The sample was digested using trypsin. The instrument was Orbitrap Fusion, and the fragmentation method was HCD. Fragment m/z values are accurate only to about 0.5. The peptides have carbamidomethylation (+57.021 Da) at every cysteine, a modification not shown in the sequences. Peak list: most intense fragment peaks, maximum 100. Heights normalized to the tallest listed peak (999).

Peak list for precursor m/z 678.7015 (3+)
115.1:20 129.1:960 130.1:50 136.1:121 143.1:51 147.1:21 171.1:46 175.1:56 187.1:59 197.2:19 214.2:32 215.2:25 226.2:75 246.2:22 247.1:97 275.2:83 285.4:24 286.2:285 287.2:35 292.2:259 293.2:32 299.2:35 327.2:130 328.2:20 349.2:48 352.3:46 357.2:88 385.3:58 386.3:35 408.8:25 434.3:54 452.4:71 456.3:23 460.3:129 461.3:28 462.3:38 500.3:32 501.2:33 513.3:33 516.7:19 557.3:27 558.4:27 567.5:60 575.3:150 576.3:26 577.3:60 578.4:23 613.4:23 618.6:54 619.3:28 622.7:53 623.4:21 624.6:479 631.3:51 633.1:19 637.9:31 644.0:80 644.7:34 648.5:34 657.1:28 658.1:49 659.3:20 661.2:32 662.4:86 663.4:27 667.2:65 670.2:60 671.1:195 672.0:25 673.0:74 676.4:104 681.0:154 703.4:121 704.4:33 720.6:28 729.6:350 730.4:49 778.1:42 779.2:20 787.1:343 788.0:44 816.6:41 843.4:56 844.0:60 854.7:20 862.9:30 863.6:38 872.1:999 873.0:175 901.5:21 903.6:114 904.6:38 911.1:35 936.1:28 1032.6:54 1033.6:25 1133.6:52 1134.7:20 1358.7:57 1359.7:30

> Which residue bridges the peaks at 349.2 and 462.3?
The spacing of 113.1 matches leucine or isoleucine (L/I), whose residue mass is 113.1.

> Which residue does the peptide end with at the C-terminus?
Arginine, written R.

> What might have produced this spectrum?
YKGIDVPQTESLKDTIAR (prob. 99%)

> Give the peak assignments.
* 246.2 = y2 +AR
* 460.3 = y4 +TI
* 575.3 = y5 +D
* 703.4 = y6 +K
* 816.6 = y7 +L
* 903.6 = y8 +S
* 1032.6 = y9 +E
* 1133.6 = y10 +T
* 567.5 = y10^2+
* 631.3 = y11^2+ +Q
* 1358.7 = y12 +P
* 729.6 = y13^2+ +V
* 787.1 = y14^2+ +D
* 872.1 = y16^2+ +GI
* 936.1 = y17^2+ +K
* 624.6 = y17^3+
* 292.2 = b2 +YK
* 349.2 = b3 +G
* 462.3 = b4 +I
* 577.3 = b5 +D
* 676.4 = b6 +V
* 901.5 = b8 +PQ
* 671.1 = y12-H2O^2+
* 275.2 = b2-NH3
* 136.1 = Imm-Y
* 461.3 = y4 M+1
* 576.3 = y5 M+1
* 578.4 = b5 M+1
* 704.4 = y6 M+1
* 904.6 = y8 M+1
* 1033.6 = y9 M+1
* 1134.7 = y10 M+1
* 1359.7 = y12 M+1

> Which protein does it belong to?
2,3-bisphosphoglycerate-dependent phosphoglycerate mutase (gpmA, A0ABU5LUL8, Sphingomonas sanguinis), residues 138 to 155.